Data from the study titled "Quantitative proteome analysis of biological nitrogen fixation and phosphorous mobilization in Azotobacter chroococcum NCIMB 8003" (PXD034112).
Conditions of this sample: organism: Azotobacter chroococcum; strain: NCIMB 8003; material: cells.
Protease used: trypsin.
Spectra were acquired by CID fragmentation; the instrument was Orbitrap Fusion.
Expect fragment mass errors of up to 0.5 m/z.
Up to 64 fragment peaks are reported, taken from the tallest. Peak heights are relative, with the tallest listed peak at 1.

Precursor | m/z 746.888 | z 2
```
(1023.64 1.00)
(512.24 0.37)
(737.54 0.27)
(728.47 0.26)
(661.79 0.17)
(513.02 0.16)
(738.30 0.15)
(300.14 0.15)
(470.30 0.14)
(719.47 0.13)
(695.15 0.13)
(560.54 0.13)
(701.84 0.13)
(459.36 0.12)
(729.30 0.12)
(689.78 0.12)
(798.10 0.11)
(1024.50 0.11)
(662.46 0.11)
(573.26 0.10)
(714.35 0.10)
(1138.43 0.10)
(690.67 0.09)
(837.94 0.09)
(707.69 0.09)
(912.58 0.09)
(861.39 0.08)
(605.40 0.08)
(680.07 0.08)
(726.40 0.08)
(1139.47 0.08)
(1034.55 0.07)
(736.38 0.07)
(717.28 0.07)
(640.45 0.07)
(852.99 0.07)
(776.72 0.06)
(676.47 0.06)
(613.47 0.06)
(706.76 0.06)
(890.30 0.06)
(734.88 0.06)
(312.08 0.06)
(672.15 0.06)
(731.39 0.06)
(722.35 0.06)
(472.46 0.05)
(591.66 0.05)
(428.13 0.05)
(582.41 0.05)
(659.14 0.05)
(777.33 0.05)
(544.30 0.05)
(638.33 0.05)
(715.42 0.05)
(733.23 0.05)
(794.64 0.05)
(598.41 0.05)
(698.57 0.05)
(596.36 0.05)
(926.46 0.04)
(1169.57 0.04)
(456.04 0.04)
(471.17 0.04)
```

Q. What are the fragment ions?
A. 459.36 -> y4, 470.30 -> b5, 471.17 -> b5 13C, 512.24 -> y10^2, 596.36 -> y5, 605.40 -> y12^2, 638.33 -> b7, 661.79 -> y13^2, 695.15 -> b8, 926.46 -> y9, 1023.64 -> y10, 1024.50 -> y10 13C, 1034.55 -> b11, 1138.43 -> y11, 1139.47 -> y11 13C

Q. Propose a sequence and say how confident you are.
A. {"AVLADPAGSDHGNIR": "high, 99%"}

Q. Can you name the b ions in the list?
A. b5, b7, b8 and b11.